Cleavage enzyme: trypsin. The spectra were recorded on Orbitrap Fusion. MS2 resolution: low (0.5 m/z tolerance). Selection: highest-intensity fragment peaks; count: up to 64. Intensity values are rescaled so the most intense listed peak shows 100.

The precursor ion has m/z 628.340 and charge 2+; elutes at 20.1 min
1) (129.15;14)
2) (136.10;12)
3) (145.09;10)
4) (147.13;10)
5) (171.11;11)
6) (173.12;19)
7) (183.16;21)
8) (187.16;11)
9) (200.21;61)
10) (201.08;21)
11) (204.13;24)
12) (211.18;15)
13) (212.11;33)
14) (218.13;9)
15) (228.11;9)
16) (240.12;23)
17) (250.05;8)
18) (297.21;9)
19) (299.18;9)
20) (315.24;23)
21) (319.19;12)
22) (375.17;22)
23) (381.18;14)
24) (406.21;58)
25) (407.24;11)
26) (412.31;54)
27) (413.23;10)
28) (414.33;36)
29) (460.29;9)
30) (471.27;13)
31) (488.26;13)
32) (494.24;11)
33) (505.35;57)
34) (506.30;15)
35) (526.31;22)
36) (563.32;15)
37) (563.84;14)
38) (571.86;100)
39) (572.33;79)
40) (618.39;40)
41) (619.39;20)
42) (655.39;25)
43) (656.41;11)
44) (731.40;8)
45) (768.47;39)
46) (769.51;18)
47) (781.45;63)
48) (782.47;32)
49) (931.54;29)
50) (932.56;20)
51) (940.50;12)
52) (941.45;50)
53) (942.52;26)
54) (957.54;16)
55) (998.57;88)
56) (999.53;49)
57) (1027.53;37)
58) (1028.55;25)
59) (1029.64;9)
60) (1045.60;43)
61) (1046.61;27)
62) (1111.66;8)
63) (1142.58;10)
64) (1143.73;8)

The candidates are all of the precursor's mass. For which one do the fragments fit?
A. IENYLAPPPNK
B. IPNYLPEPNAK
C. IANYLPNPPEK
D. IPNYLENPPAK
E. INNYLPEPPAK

D
Matched b and y fragment ions: 3 for A, 10 for B, 5 for C, 14 for D and 12 for E.

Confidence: 0.99
Labelled peaks: 129.15 [y1-H2O+], 136.10 [imm. Y], 147.13 [y1+], 183.16 [a2+], 200.21 [y2-H2O+], 211.18 [b2+], 218.13 [y2+], 297.21 [a3+ or y3-H2O+], 315.24 [y3+], 412.31 [y4+], 413.23 [y4+ isotope], 460.29 [a4+], 471.27 [b4-NH3+], 488.26 [b4+], 526.31 [y5+], 571.86 [y10++], 655.39 [y6+], 656.41 [y6+ isotope], 768.47 [y7+], 769.51 [y7+ isotope], 931.54 [y8+], 932.56 [y8+ isotope], 941.45 [b8+], 942.52 [b8+ isotope], 1045.60 [y9+], 1046.61 [y9+ isotope], 1142.58 [y10+], 1143.73 [y10+ isotope]